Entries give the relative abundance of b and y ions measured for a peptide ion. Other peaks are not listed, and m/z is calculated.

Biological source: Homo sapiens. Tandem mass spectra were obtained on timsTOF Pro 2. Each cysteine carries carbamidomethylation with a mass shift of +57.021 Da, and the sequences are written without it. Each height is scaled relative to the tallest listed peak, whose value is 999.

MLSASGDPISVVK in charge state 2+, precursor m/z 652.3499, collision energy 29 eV
246.181	999	y(2)
403.201	629	b(4)
432.282	866	y(4)
642.419	936	y(6)
662.281	447	b(7)
814.467	475	y(8)
901.499	971	y(9)
972.536	831	y(10)
1059.568	768	y(11)

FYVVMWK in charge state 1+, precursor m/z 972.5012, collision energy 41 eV
410.207	999	b(3)
464.233	979	y(3)
509.276	860	b(4)
563.301	603	y(4)
640.316	643	b(5)
662.369	692	y(5)
826.396	267	b(6)

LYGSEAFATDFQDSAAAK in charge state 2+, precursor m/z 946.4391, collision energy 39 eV
621.288	481	b(6)
690.342	599	y(7)
768.356	56	b(7)
839.393	743	b(8)
952.437	618	y(9)
1053.485	999	y(10)
1124.522	562	y(11)
1342.627	543	y(13)

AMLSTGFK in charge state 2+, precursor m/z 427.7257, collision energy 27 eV
294.181	823	y(2)
351.203	616	y(3)
452.250	540	y(4)
539.282	565	y(5)
652.366	999	y(6)
708.339	402	b(7)
783.407	320	y(7)

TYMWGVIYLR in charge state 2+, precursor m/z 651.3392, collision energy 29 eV
265.118	801	b(2)
288.203	649	y(2)
396.159	358	b(3)
451.266	337	y(3)
564.350	881	y(4)
582.238	223	b(4)
663.419	603	y(5)
720.440	999	y(6)
851.412	468	b(7)
906.520	944	y(7)
1037.560	864	y(8)

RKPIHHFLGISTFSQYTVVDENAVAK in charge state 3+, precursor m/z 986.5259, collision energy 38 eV
600.362	782	b(10) 2+
746.368	75	y(7)
767.936	92	b(13) 2+
769.458	466	b(6)
845.436	183	y(8)
944.505	583	y(9)
957.013	724	b(16) 2+
1007.536	450	b(17) 2+
1045.552	233	y(10)
1057.071	691	b(18) 2+
1106.605	841	b(19) 2+
1164.118	999	b(20) 2+
1208.616	291	y(11)
1406.232	666	b(25) 2+
1570.775	549	y(14)

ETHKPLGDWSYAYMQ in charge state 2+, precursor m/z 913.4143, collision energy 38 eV
278.117	781	y(2)
368.156	999	b(3)
441.180	379	y(3)
496.251	559	b(4)
512.217	379	y(4)
675.281	717	y(5)
878.437	328	b(8)
948.392	486	y(7)
1064.516	453	b(9)
1151.548	453	b(10)
1330.577	462	y(11)
1385.648	620	b(12)
1548.712	162	b(13)

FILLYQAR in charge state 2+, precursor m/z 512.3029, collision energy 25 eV
261.160	402	b(2)
374.215	473	y(3)
374.244	547	b(3)
487.328	439	b(4)
537.278	999	y(4)
650.362	442	y(5)
650.391	631	b(5)
763.446	869	y(6)
876.530	300	y(7)

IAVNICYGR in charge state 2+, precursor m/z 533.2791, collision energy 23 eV
232.140	297	y(2)
395.204	459	y(3)
398.240	338	b(4)
511.324	538	b(5)
555.234	444	y(4)
668.318	767	y(5)
782.361	999	y(6)
881.430	348	y(7)
952.467	222	y(8)

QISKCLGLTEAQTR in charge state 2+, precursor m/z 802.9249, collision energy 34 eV
617.308	393	b(5)
705.353	999	y(6)
730.392	767	b(6)
787.413	902	b(7)
875.458	490	y(8)
1130.587	619	b(10)
1148.573	632	y(10)
1276.668	226	y(11)
1363.700	245	y(12)

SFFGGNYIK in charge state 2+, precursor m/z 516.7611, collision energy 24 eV
235.108	359	b(2)
382.176	602	b(3)
423.260	448	y(3)
594.325	393	y(5)
651.346	274	y(6)
773.325	594	b(7)
798.414	999	y(7)

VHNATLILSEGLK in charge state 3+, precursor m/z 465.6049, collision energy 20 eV
237.135	405	b(2)
260.197	62	y(2)
318.677	321	b(6) 2+
375.219	223	b(7) 2+
380.234	228	y(7) 2+
422.215	194	b(4)
431.761	275	b(8) 2+
446.261	290	y(4)
523.262	355	b(5)
533.293	216	y(5)
636.346	999	b(6)
646.377	426	y(6)
648.370	158	y(12) 2+
749.430	740	b(7)
759.461	213	y(7)
862.515	153	b(8)
872.545	223	y(8)
1135.611	118	b(11)